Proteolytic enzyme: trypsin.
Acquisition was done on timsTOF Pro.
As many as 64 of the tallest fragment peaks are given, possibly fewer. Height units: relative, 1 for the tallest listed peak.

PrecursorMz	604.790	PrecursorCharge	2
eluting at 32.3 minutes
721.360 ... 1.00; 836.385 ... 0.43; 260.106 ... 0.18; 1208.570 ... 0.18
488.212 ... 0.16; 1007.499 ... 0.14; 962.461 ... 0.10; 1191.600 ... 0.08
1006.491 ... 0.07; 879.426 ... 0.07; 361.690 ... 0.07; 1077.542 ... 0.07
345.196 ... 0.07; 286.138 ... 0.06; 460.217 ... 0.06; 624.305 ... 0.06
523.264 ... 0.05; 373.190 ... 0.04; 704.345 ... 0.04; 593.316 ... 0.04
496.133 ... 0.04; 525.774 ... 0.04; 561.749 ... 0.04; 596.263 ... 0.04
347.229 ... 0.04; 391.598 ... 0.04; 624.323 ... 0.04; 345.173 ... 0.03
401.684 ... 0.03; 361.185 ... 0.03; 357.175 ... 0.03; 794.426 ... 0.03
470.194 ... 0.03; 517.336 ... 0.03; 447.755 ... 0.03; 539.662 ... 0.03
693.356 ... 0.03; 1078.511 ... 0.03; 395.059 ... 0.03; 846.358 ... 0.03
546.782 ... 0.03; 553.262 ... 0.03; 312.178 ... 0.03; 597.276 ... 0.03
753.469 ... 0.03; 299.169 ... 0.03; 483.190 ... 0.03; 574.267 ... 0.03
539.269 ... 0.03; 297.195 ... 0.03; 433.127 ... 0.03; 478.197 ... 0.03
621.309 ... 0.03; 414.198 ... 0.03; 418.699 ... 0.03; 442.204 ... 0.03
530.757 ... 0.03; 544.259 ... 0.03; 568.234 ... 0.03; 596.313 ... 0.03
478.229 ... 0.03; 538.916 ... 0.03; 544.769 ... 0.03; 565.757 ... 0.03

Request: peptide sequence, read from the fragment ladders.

With m/z 604.790 and charge 2+, the precursor has a neutral mass of 1207.565 Da.

y series | from C-terminus | start H2O + H+ (19.018):
y ion 523.264: +504.246 = an unread stretch
y ion 624.305: +101.041 = T
y ion 721.360: +97.055 = P
y ion 836.385: +115.025 = D
y ion 1006.491: +170.106 = possibly A + V, or G + L/I
y ion 1077.542: +71.051 = A
From the last y ion to the whole peptide (MH+): 131.03 = M

b fragments, read from the N-terminus, starting with one proton (1.007):
b ion 260.106: +259.099 = possibly C(+57.02) + V, or M + Q
b ion 373.190: +113.084 = L/I
b ion 488.212: +115.022 = D

b 260.106 plus y 1006.491 differs from the neutral mass plus two protons by 57.02 = G

Combined: MAGLDPT[504.246 Da]. These steps give only the mass of each gap. Read L as L or I.

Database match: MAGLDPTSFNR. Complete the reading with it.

504.246 = SFNR (calculated 504.244)
Calculated mass 1207.566 Da; observed 1207.565 Da.

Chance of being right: 99%
Peaks accounted for: 260.106 [b(3)], 286.138 [int GLD], 345.196 [a(4)], 357.175 [int AGLD], 361.185 [y(6)(2+)], 373.190 [b(4)], 418.699 [y(7)(2+)], 488.212 [b(5)], 523.264 [y(4)], 530.757 [y(10)-NH3(2+)], 539.269 [y(10)(2+)], 624.305 [y(5)], 704.345 [y(6)-NH3], 721.360 [y(6)], 836.385 [y(7)], 1006.491 [y(9)], 1077.542 [y(10)], 1208.570 [precursor]